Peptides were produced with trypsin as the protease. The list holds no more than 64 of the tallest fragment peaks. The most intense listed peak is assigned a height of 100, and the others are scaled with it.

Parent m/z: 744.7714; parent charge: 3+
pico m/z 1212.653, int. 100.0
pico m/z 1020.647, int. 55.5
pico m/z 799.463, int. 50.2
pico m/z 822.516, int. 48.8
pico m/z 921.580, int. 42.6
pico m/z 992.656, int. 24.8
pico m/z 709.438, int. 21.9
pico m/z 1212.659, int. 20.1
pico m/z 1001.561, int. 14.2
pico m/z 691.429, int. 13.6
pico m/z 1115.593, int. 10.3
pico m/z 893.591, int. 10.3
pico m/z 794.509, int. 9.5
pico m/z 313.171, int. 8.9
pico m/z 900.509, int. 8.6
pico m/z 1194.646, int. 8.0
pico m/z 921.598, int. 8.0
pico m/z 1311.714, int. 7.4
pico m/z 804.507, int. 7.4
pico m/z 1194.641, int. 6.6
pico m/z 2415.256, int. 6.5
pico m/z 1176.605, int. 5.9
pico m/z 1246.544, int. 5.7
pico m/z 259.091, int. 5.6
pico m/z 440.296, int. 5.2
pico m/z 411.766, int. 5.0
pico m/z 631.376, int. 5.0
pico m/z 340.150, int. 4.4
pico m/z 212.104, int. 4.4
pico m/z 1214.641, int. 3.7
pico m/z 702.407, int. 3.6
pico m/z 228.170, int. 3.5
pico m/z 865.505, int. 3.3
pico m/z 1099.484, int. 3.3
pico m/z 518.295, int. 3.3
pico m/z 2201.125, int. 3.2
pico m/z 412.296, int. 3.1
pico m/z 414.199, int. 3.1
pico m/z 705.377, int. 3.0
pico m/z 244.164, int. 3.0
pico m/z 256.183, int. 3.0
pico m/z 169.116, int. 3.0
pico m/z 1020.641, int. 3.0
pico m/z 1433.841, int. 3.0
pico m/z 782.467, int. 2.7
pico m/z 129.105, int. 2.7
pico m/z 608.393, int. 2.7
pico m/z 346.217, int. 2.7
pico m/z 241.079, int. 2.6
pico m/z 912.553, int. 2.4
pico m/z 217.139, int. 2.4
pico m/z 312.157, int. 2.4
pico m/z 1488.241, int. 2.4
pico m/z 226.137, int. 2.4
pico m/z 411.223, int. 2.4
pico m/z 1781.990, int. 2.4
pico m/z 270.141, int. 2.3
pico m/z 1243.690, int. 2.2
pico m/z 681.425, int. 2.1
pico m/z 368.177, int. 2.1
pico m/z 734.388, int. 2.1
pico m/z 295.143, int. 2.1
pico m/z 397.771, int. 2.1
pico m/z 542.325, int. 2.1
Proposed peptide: RLGIPATIVVPNTTPALTIER, 0.99
Mods: none
Molecular formula: C100H174N28O29
Theoretical neutral mass: 2231.3002 Da
Bond coverage: 13 of 20
Order not shown by the fragments: R1-I4, P5-A6, T18-R21
Identified fragments:
212.10,int(PN)
270.14,int(PAT)
346.22,b7-18(2+)
411.77,b8(2+)
412.30,a4
414.20,int(PNTT)
440.30,b4
518.30,y4
608.39,b6
631.38,y5
691.43,b7-18
702.41,y6
709.44,b7
799.46,y7
804.51,b8-18
822.52,b8
893.59,a9
900.51,y8
921.58,b9
992.66,a10
1001.56,y9
1020.65,b10
1115.59,y10
1194.65,y11-18
1212.66,y11
1311.71,y12
1433.84,b14